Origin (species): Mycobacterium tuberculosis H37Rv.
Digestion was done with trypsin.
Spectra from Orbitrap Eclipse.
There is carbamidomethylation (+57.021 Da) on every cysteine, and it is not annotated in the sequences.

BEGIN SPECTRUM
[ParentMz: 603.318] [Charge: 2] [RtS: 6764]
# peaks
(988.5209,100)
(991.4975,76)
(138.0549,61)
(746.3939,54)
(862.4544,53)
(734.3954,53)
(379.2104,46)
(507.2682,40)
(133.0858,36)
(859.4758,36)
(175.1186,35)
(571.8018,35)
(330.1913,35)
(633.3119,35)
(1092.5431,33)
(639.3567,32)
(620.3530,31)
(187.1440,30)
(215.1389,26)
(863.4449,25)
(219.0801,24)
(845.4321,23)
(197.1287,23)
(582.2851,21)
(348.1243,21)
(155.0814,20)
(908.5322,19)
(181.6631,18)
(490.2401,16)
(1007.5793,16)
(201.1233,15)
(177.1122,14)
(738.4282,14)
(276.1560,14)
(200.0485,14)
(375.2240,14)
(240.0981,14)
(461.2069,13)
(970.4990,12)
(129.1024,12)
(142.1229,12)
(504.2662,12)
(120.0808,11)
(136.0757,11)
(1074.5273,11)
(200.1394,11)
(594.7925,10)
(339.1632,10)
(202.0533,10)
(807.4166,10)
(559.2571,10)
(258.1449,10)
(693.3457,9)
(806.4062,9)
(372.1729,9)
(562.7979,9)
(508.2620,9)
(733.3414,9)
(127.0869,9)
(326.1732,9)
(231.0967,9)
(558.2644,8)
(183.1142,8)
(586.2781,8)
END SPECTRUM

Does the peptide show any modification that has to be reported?
No.

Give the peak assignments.
120.0808,imm. F
175.1186,y1
187.1440,a2
197.1287,b2-H2O
215.1389,b2
326.1732,b3-H2O
379.2104,y3
490.2401,y4-NH3
507.2682,y4
586.2781,b5
620.3530,y5
734.3954,y6
845.4321,y7-NH3
862.4544,y7
991.4975,y8
1074.5273,y9-H2O
1092.5431,y9

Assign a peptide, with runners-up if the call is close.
{"LTEQNLQGFR": "99%"}
Probable second peptide in the scan: AM[Oxidation]ELIEEVEK, charge 2, m/z 603.80; its peaks: b2 219.0801, y2 276.1560, b3 348.1243, y3 375.2240, b4 461.2069, y4 504.2662, y5 633.3119, y6 746.3939, y7 859.4758, y8 988.5209